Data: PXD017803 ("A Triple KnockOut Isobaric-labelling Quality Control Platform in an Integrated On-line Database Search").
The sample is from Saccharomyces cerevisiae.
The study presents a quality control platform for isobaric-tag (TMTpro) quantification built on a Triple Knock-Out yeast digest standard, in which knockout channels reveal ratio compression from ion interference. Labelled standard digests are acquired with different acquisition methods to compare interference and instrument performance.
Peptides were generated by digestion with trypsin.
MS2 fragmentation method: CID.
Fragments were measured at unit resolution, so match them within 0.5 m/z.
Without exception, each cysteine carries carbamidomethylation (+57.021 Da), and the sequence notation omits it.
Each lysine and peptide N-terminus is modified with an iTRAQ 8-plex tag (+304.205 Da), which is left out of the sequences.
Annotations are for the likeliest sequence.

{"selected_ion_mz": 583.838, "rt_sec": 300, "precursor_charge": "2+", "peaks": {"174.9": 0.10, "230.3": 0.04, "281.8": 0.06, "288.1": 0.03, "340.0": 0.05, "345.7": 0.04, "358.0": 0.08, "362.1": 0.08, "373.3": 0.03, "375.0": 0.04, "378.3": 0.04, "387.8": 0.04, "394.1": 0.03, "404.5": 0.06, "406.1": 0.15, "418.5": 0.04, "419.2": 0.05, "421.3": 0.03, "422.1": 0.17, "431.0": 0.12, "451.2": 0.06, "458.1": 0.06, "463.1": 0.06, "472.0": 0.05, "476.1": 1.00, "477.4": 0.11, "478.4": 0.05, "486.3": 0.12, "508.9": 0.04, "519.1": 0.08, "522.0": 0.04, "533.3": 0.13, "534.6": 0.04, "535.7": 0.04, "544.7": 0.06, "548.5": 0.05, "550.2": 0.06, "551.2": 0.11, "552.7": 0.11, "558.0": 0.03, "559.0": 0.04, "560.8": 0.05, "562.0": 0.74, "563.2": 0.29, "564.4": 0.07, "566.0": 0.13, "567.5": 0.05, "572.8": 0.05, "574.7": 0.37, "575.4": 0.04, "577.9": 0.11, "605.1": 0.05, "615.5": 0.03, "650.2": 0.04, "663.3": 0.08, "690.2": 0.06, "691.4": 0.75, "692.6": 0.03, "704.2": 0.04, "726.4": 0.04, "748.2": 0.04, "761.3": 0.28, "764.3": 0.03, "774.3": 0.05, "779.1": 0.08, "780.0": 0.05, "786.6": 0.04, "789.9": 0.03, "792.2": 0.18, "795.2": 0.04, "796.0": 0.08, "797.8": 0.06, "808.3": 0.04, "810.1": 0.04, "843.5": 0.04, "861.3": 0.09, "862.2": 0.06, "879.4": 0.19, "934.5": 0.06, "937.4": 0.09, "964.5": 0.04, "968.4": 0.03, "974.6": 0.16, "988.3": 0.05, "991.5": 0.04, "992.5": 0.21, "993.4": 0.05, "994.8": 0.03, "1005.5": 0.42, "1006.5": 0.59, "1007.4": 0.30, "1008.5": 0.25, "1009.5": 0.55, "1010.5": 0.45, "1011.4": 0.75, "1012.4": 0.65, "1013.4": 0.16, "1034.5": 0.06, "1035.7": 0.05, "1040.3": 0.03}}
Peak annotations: y1 +R (174.9); y2 +L (288.1); y3 +S (375.0); y4 +T (476.1); y6 +VE (704.2); y7 +G (761.3); b1 +T (406.1); b2 +G (463.1); b3 +V (562.0); b4 +E (691.4); b5 +T (792.2); b6 +S (879.4); b7 +L (992.5); y3-NH3 (358.0); b5-H2O (774.3); b6-H2O (861.3); a1 (378.3); a4 (663.3); parent-H2O++ (574.7); b3 13C (563.2); b6-H2O 13C (862.2); b7 13C (993.4)
Proposed sequence: TGVETSLR 0.99
Modifications: only the fixed ones
Matched intensity: 37%
Cleavages seen: 7 of 7
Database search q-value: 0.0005